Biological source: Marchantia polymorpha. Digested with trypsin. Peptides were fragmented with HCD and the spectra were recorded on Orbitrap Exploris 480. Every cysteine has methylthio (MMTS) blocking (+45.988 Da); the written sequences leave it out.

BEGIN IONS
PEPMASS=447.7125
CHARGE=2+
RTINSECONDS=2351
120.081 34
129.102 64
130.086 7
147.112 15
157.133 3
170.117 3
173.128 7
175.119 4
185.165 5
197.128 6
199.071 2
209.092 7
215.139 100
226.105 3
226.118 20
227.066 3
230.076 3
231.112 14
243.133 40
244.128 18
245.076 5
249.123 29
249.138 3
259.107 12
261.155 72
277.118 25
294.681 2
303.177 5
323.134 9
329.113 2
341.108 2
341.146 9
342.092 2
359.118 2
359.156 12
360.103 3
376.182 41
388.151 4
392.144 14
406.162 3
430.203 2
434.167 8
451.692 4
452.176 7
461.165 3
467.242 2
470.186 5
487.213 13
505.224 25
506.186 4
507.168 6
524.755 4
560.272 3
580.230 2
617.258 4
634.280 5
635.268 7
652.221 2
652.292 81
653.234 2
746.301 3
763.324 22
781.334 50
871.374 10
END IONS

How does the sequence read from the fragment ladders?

The precursor ion at m/z 447.7125 carries charge 2+, so its neutral mass is 893.410 Da.

y-ion ladder, read starting at the C-terminus, from H2O plus a proton (19.018):
y1 147.112: +128.094 = K
y2 261.155: +114.043 = N
y3 376.182: +115.027 = D
y4 505.224: +129.042 = E
y5 652.292: +147.068 = F
y6 781.334: +129.042 = E
Difference between MH+ and the last y ion: 113.08 = L/I

Peptide: IEFEDNK | calculated mass: 893.413 Da. The masses do not tell L from I, so that choice is not read from the ladders.

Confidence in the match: almost certain, 99%
Marked peaks: 120.081 Imm-F | 129.102 y1-H2O | 130.086 y1-NH3 | 147.112 y1 | 215.139 a2 | 227.066 int(ED-H2O) | 230.076 int(DN) | 243.133 b2 | 244.128 y2-NH3 | 245.076 int(ED) | 249.123 int(EF-CO) | 259.107 int(EF-H2O) | 261.155 y2 | 277.118 int(EF) | 341.108 int(EDN-H2O) | 359.118 int(EDN) | 359.156 y3-NH3 | 376.182 y3 | 388.151 int(EFE-H2O) | 392.144 int(FED) | 406.162 int(EFE) | 487.213 y4-H2O | 505.224 y4 | 506.186 int(FEDN) | 635.268 y5-NH3 | 652.292 y5 | 763.324 y6-H2O | 781.334 y6